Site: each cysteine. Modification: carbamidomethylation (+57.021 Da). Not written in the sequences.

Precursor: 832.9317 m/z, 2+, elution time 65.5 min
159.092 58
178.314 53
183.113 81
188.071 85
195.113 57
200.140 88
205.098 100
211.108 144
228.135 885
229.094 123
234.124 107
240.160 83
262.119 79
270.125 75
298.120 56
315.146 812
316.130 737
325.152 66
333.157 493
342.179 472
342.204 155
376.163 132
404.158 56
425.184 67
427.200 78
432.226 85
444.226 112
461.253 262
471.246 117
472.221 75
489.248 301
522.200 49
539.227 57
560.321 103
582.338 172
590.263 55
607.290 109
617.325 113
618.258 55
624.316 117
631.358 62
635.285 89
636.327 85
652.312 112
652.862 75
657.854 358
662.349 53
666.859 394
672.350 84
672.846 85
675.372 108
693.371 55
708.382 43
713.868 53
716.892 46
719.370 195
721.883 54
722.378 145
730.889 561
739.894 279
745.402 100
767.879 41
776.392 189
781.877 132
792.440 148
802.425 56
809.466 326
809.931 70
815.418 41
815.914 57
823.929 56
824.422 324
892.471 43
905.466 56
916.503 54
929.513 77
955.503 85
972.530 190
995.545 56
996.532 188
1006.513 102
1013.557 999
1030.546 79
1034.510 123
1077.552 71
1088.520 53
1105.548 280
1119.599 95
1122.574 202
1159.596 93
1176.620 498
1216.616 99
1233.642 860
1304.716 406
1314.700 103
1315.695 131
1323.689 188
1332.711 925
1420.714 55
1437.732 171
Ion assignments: 205.098 (y1 +W) | 333.157 (y2 +Q) | 432.226 (y3 +V) | 560.321 (y4 +K) | 631.358 (y5 +A) | 916.503 (y7 +RE) | 1013.557 (y8 +P) | 1176.620 (y9 +Y) | 1323.689 (y10 +F) | 662.349 (y10(2+)) | 1437.732 (y11 +N) | 719.370 (y11(2+)) | 776.392 (y12(2+) +N) | 228.135 (b2 +LN) | 342.179 (b3 +N) | 489.248 (b4 +F) | 652.312 (b5 +Y) | 905.466 (b7 +PR) | 1034.510 (b8 +E) | 1105.548 (b9 +A) | 1233.642 (b10 +K) | 617.325 (b10(2+)) | 1332.711 (b11 +V) | 666.859 (b11(2+)) | 730.889 (b12(2+) +Q) | 315.146 (y2-18) | 316.130 (y2-17) | 995.545 (y8-18) | 996.532 (y8-17) | 1159.596 (y9-17) | 1420.714 (y11-17) | 767.879 (y12-17(2+)) | 211.108 (b2-17) | 325.152 (b3-17) | 472.221 (b4-17) | 635.285 (b5-17) | 1088.520 (b9-17) | 1216.616 (b10-17) | 1314.700 (b11-18) | 1315.695 (b11-17) | 657.854 (b11-18(2+)) | 721.883 (b12-18(2+)) | 722.378 (b12-17(2+)) | 200.140 (a2) | 461.253 (a4) | 624.316 (a5) | 1006.513 (a8) | 1077.552 (a9) | 1304.716 (a11) | 823.929 (prec-18(2+)) | 824.422 (prec-17(2+)) | 229.094 (int NN) | 234.124 (int NF-28) | 262.119 (int NF) | 376.163 (int NNF) | 425.184 (int NFY) | 539.227 (int NNFY) | 582.338 (int PREAK) | 159.092 (imm. W)
ID: LNNFYPREAKVQW
Estimated probability: 99%
PTMs: none; Error: +1.1 ppm; Share of listed intensity explained: 78%; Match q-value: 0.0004; Precursor neutral mass: 1663.849 Da; Order not fixed by the main ion series: none

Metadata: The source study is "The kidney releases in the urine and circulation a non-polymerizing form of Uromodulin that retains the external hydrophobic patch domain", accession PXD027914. The specimen is from Homo sapiens. Sample details: method: Orbitrap Fusion Lumos, chymotrypsin digest, EThcD. The digest was prepared with chymotrypsin. Note that fragmentation was by HCD.